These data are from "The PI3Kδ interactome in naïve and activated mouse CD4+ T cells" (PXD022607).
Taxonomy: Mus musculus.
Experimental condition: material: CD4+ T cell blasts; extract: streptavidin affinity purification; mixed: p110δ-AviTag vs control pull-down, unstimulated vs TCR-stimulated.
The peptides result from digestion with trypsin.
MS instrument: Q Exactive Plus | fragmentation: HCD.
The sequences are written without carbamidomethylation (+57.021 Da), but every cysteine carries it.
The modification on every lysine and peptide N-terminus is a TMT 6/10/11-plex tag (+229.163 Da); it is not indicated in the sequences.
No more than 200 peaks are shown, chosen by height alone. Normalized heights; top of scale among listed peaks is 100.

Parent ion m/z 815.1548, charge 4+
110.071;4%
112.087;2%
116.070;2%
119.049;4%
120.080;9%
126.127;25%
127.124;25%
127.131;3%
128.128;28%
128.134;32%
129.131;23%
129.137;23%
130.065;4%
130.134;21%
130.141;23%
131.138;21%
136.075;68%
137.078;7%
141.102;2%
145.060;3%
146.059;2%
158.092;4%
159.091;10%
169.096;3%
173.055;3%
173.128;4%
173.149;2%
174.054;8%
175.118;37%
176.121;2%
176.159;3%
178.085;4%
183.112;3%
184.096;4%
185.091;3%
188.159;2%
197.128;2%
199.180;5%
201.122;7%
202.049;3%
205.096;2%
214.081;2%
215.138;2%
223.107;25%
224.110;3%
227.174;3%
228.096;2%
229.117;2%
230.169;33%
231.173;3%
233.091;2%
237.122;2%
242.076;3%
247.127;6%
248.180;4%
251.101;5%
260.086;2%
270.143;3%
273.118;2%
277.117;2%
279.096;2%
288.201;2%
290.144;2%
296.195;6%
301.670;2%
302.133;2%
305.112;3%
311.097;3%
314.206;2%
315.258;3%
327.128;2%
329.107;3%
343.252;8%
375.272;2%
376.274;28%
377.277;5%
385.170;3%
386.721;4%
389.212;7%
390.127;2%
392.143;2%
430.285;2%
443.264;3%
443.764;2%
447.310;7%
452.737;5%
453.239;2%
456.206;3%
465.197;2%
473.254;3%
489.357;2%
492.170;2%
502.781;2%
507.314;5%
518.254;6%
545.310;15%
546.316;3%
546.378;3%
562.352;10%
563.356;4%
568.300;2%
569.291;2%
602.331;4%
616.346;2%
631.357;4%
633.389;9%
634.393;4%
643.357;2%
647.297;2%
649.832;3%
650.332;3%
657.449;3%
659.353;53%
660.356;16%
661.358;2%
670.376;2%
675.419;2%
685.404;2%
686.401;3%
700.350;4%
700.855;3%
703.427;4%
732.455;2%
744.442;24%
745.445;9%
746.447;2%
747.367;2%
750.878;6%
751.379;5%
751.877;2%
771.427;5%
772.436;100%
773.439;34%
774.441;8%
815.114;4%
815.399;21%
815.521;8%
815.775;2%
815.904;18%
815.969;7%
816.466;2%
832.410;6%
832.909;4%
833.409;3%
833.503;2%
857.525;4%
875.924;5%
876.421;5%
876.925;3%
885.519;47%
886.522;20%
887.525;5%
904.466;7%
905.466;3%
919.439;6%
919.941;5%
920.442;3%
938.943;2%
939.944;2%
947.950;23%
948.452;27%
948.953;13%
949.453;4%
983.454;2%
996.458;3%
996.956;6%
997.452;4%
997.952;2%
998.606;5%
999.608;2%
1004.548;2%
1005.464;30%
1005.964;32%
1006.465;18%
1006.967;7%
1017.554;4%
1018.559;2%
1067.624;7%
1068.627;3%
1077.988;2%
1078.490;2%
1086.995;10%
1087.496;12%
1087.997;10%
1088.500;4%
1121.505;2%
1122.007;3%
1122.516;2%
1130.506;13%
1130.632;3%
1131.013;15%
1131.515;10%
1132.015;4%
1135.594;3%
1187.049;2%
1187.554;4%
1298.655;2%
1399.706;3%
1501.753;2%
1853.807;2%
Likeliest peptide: LSDGGLLLSYDGSSYTTYMKEEVDR - 90%
PTMs: only the fixed ones
Monoisotopic mass: 3256.6215 Da
Error: -9.6 ppm
Matched intensity: 78%
Cleavages seen: 24 of 24
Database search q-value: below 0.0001
Species: Mus musculus
Order not fixed by the main ion series: none
Labelled peaks:
- 772.436: b6
- 136.075: imm Y
- 659.353: b5
- 885.519: b7
- 175.118: y1
- 773.439: b6+i
- 230.169: tag ion
- 128.134: reporter
- 1005.964: y15^2+i
- 1005.464: y15^2
- 128.128: reporter
- 948.452: y14^2+i
- 126.127: reporter
- 127.124: reporter
- 223.107: internal SY-28
- 744.442: a6
- 947.950: y14^2
- 130.141: reporter
- 129.131: reporter
- 129.137: reporter
- 130.134: reporter
- 131.138: reporter
- 886.522: b7+i
- 1006.465: y15^2+2i
- 660.356: b5+i
- 545.310: b3
- 1131.013: y17^2+i
- 948.953: y14^2+2i
- 1130.506: y17^2
- 1087.496: y16^2+i
- 1086.995: y16^2
- 1131.515: y17^2+2i
- 1087.997: y16^2+2i
- 745.445: a6+i
- 774.441: b6+2i
- 343.252: b1
- 201.122: internal LS
- 1006.967: y15^2+3i
- 389.212: y3
- 137.078: imm Y+i
- 1067.624: b9-18
- 296.195: internal LLS-18
- 996.956: y15-17^2
- 750.878: y10^2
- 919.439: y13^2
- 518.254: y4
- 832.410: y11^2
- 875.924: y12^2
- 199.180: internal LL-28
- 919.941: y13^2+i
- 876.421: y12^2+i
- 887.525: b7+2i
- 751.379: y10^2+i
- 998.606: b8
- 251.101: internal SY
- 700.350: y9^2
- 857.525: a7
- 949.453: y14^2+3i
- 1088.500: y16^2+3i
- 1132.015: y17^2+3i
- 832.909: y11^2+i
- 173.128: internal LS-28
- 631.357: a5
- 997.452: y15-17^2+i
- 158.092: y1-17
- 602.331: b4
- 1187.554: y18^2+i
- 920.442: y13^2+2i
- 1068.627: b9-18+i
- 227.174: internal LL
- 315.258: a1
- 876.925: y12^2+2i
- 996.458: y15-18^2
- 1122.007: y17-18^2+i
- 183.112: internal LS-18
- 1135.594: y7
- 145.060: internal GS
- 650.332: y8^2+i
- 833.409: y11^2+2i
- 649.832: y8^2
- 242.076: internal SDG-18
- 546.316: b3+i
- 231.173: tag ion+i
- 173.055: internal DG
- 1399.706: y9
- 224.110: internal SY-28+i
- 127.131: reporter
- 700.855: y9^2+i
- 430.285: b2
- 661.358: b5+2i
- 233.091: internal SY-18
- 176.121: y1+i
- 1077.988: y16-18^2
- 273.118: y2-17
- 314.206: internal LLS
- 568.300: y7^2
- 999.608: b8+i
- 260.086: internal SDG
- 1121.505: y17-18^2
- 1298.655: y8
- 290.144: y2
- 647.297: y5
- 1187.049: y18^2
- 938.943: y14-18^2
- 1078.490: y16-18^2+i
- 279.096: internal YD
- 997.952: y15-17^2+2i
- 1004.548: y6
- 751.877: y10^2+2i
- 746.447: a6+2i
- 112.087: imm R-17
- 1122.516: y17-18^2+2i
- 616.346: internal KEE
- 502.781: y6^2
- 229.117: internal EV